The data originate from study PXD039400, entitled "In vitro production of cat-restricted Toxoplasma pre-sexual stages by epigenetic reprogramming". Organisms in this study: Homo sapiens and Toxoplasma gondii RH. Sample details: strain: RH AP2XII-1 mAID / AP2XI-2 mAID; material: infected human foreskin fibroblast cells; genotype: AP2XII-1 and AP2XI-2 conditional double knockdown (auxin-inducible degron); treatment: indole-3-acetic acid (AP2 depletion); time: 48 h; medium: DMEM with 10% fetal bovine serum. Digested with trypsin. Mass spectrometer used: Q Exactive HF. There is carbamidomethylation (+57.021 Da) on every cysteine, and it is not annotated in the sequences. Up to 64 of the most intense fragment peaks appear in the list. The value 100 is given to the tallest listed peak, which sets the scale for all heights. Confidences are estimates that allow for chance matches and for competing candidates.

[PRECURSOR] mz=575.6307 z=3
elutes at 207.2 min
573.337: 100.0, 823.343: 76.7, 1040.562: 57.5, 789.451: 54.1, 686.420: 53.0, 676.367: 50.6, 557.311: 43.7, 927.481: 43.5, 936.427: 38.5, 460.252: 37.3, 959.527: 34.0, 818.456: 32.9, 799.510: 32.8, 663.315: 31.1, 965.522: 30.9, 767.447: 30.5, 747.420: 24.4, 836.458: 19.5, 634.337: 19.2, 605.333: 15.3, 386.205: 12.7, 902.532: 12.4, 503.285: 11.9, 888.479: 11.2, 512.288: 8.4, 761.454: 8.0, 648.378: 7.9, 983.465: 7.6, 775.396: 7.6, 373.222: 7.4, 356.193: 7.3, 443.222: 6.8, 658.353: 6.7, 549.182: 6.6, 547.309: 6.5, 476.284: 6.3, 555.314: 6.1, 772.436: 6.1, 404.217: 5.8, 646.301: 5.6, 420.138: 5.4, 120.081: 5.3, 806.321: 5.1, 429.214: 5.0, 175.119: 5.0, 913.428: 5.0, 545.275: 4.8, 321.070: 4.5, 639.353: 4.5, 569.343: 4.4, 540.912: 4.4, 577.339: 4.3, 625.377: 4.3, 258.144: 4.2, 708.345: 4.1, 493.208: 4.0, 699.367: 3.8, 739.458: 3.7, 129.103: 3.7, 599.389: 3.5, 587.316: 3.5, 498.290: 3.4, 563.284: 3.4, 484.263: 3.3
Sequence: KYAIEALLCCVEQK
Probability correct: 99%
Alternatives: none in contention
PTMs: only the fixed ones; Molecular formula: C75H125N19O23S2; Calculated mass: 1723.8637 Da; Precursor error: +3.8 ppm; Matched intensity: 34%; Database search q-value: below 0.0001; From protein: HEAT repeat-containing protein (BN1205_026320, B6KJ39); Location: 352-365; Taxon: Toxoplasma gondii; Neutral mass: 1723.870 Da; Order not fixed by the main ion series: K1-I4, E12-K14
Labelled peaks: y1-H2O 129.10 | y2-NH3 258.14 | y3-H2O 386.21 | y3 404.22 | int CCV 420.14 | b4 476.28 | y4 503.29 | int CCVE 549.18 | a5 577.34 | b5-H2O 587.32 | b5 605.33 | b6-H2O 658.35 | y5 663.32 | b6 676.37 | y12-H2O²⁺ 708.35 | a7 761.45 | b7-NH3 772.44 | b7 789.45 | y6-NH3 806.32 | y6 823.34 | b8 902.53 | y7 936.43
Probable co-eluting peptide: KPPAYPICLILSPTR/3 at m/z 576.00, with y1 175.12 | y3 373.22 | y4 460.25 | b5 557.31 | y5 573.34 | y6 686.42 | b7 767.45 | b8 927.48 | b9 1040.56